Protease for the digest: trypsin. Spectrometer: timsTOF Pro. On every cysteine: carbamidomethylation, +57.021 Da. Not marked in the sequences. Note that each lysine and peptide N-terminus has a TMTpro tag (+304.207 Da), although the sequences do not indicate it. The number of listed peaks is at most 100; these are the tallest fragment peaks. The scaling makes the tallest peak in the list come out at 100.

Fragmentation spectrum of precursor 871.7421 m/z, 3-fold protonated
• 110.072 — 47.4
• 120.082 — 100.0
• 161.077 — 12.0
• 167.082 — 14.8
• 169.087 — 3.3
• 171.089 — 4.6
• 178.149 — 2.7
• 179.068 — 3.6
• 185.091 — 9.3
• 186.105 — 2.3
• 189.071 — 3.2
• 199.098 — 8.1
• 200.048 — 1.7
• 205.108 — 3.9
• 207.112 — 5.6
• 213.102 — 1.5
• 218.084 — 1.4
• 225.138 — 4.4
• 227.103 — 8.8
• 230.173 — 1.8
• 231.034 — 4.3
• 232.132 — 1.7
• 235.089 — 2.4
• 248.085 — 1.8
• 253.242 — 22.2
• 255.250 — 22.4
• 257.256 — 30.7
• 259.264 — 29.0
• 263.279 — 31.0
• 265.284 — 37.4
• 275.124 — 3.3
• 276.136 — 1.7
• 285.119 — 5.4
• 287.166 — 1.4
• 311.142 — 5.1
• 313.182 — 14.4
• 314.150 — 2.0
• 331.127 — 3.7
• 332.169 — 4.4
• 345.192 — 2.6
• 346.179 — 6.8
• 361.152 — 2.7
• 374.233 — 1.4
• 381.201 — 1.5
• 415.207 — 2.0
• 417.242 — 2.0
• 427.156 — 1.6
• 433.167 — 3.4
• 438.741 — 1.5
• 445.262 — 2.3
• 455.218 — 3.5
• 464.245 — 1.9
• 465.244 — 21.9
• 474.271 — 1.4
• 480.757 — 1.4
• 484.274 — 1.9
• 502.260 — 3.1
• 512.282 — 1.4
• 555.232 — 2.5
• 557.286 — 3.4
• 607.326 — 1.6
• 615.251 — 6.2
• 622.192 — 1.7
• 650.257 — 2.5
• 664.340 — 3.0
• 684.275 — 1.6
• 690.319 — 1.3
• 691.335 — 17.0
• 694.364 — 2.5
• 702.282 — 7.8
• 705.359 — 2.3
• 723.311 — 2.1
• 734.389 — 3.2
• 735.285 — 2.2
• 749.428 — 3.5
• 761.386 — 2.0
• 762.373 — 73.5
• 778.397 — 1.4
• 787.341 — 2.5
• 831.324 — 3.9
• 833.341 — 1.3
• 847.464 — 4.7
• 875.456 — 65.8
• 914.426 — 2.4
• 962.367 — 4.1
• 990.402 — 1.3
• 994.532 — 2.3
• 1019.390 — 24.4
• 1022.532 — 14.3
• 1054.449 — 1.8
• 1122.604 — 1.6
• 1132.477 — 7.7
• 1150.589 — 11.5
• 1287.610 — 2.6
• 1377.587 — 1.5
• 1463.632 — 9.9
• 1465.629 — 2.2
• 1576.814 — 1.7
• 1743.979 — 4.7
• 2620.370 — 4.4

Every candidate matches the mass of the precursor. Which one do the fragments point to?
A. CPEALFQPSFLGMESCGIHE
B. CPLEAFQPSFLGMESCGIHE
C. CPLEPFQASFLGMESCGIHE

A, i.e. CPEALFQPSFLGMESCGIHE.

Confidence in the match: 99%
Assignments: 285.119: y2, 455.218: y4, 615.251: y5, 702.282: y6, 831.324: y7, 962.367: y8, 1019.390: y9, 1132.477: y10, 1463.632: y13, 465.244: b1, 691.335: b3, 762.373: b4, 875.456: b5, 1022.532: b6, 1150.589: b7, 684.275: y6-H2O, 723.311: y13-H2O++, 787.341: y14-H2O++, 1576.814: b11-H2O, 847.464: a5, 994.532: a6, 167.082: int PS-H2O, 185.091: int PS, 227.103: int PE, 110.072: imm(H), 120.082: imm(F)